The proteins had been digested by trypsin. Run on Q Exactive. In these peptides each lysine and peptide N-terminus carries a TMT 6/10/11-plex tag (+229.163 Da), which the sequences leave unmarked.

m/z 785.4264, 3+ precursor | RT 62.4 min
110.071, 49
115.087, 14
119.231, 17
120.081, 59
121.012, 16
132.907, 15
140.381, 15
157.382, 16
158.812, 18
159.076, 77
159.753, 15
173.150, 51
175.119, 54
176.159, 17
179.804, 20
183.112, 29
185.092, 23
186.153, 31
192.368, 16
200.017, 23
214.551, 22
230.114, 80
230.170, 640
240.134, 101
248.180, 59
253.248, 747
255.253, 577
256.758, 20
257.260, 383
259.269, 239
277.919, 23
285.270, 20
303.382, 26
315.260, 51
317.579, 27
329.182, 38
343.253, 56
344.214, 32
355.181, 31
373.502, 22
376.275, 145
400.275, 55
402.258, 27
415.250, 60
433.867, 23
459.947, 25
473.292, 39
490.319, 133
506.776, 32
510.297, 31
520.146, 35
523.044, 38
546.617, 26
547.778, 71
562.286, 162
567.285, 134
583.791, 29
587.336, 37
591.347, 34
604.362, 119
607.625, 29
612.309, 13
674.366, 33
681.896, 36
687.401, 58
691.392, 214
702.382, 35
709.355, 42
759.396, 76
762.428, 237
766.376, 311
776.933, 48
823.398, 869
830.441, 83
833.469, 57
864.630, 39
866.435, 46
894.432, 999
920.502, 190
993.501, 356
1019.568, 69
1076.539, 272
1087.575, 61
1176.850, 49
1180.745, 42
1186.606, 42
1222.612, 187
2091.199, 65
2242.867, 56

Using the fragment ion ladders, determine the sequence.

In neutral form, the 3+ precursor at m/z 785.4264 has a mass of 2353.257 Da.

y series from the C-terminal end, starting value H2O + H+ (19.018):
y1 376.275: +357.257 = K(+229.16)
y2 490.319: +114.044 = N
y3 604.362: +114.043 = N
y4 691.392: +87.030 = S
y5 762.428: +71.036 = A
y6 833.469: +71.041 = A
y7 920.502: +87.033 = S
y8 1019.568: +99.066 = V
Remaining mass between the last y ion and MH+: 1334.70 = an unassigned stretch

b ions: N-terminus first, starting mass one proton (1.007):
b1 344.214: +343.207 = N with the terminal +229.16
b2 415.250: +71.036 = A
b3 562.286: +147.036 = M(+15.99)
b4 709.355: +147.069 = F
b5 766.376: +57.021 = G
b6 823.398: +57.022 = G
b7 894.432: +71.034 = A
b8 993.501: +99.069 = V
b ion 1222.612: +229.111 = possibly Q + T (order not shown)

The complement of y 1019.568 lies 113.09 from b 1222.612: L/I

Together the steps give NAM(+15.99)FGGAV<gap 229.111>LVSAASNNK, with each open stretch written as its mass. L is written for L/I.

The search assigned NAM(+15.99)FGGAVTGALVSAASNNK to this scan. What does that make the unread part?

TGA accounts for the 229.111 gap (calc. 229.106).
The whole peptide comes to 2353.247 Da, against 2353.257 measured.

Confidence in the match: high
Fragment ions:
120.08 → immonium F
159.08 → internal-TG
230.11 → internal-TGA
230.17 → whole tag
329.18 → internal-GAVT
344.21 → b1
376.28 → y1
415.25 → b2
473.29 → y2-17
490.32 → y2
562.29 → b3
587.34 → y3-17
604.36 → y3
674.37 → y4-17
691.39 → y4
702.38 → b5-64
709.36 → b4
759.40 → b6-64
762.43 → y5
766.38 → b5
823.40 → b6
830.44 → b7-64
833.47 → y6
866.44 → a7
894.43 → b7
920.50 → y7
993.50 → b8
1019.57 → y8
1076.54 → b9-18
1087.58 → b10-64
1222.61 → b11